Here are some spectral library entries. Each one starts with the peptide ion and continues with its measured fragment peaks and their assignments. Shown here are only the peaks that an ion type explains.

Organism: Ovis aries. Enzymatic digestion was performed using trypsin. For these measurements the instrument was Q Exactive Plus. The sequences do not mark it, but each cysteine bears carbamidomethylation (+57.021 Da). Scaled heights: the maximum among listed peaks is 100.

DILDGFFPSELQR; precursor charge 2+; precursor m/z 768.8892
	(201.123,100) <a2+>
	(729.387,88) <y6+>
	(120.081,62) <F immonium>
	(876.456,45) <y7+>
	(1080.545,43) <y9+>
	(229.118,36) <b2+>
	(1195.573,29) <y10+>
	(175.119,21) <y1+>
	(1023.519,15) <y8+>
	(320.122,11) <int(DGF)>
	(314.208,11) <a3+>
	(416.260,8) <y3+>
	(286.141,8) <int(LDG)>
	(712.359,7) <y6-NH3+>
	(185.092,5) <int(PS)>
Match confidence: almost certain, 99%